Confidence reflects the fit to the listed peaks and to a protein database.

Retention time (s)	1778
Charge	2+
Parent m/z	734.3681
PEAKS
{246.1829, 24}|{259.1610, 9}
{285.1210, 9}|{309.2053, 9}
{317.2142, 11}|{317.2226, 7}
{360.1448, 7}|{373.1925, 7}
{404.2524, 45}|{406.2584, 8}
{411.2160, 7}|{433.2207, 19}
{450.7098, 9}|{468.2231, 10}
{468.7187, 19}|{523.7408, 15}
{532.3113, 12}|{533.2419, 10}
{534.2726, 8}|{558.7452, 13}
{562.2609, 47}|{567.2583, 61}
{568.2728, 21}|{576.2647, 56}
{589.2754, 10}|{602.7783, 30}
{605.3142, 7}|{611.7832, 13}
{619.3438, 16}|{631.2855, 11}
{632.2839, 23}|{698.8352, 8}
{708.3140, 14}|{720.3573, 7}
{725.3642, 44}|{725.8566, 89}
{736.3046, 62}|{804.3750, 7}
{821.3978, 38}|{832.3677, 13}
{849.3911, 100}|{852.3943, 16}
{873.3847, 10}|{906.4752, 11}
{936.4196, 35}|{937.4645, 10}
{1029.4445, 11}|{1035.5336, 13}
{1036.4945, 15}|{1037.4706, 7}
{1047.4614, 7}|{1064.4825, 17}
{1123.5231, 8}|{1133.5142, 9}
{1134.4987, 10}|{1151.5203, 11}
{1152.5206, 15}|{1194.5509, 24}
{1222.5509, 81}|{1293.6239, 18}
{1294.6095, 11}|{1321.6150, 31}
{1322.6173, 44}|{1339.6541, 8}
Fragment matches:
ion	m/z
y(2)+	246.18
y(3)+	317.21
y(4)+	404.25
y(5)+	532.31
y(6)+	619.34
y(8)+	906.48
y(9)+	1035.53
b(3)+	433.22
b(4)+	562.26
b(5)+	736.30
b(6)+	849.39
b(7)+	936.42
b(7)++	468.72
b(8)+	1064.48
b(9)+	1151.52
b(9)++	576.26
b(10)+	1222.55
b(10)++	611.78
b(11)+	1321.62
y(11)-H2O+	1293.62
y(11)-NH3+	1294.61
b(6)-NH3+	832.37
b(8)-NH3+	1047.46
b(8)-H2O++	523.74
b(9)-H2O+	1133.51
b(9)-NH3+	1134.50
b(9)-H2O++	567.26
b(10)-H2O++	602.78
a(4)+	534.27
a(5)+	708.31
a(6)+	821.40
a(8)+	1036.49
a(9)+	1123.52
precursor-H2O++	725.36
precursor-NH3++	725.86
b(11)+ isotope	1322.62
Best hit: RFEEC[+71.0371]ISQSAVK [very strong]
Modifications: propionamide on C5
Monoisotopic mass: 1466.7188 Da
Precursor error: +2.0 ppm
Backbone bonds with an ion: 9 of 11
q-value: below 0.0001
Protein: Mitofusin-2 (MFN2, O95140)
Residues: 344-355
Protein's organism: Homo sapiens
Precursor neutral mass: 1466.722 Da
Residues the ladder does not order: R1-E3

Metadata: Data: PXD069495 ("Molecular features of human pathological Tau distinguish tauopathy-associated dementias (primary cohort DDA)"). This sample is of Homo sapiens origin. Recorded for this sample: material: cerebral cortex; clinical group: chronic traumatic encephalopathy; extract: sarkosyl-insoluble fraction. The digesting enzyme was trypsin. Measurements were performed with timsTOF Pro as the instrument.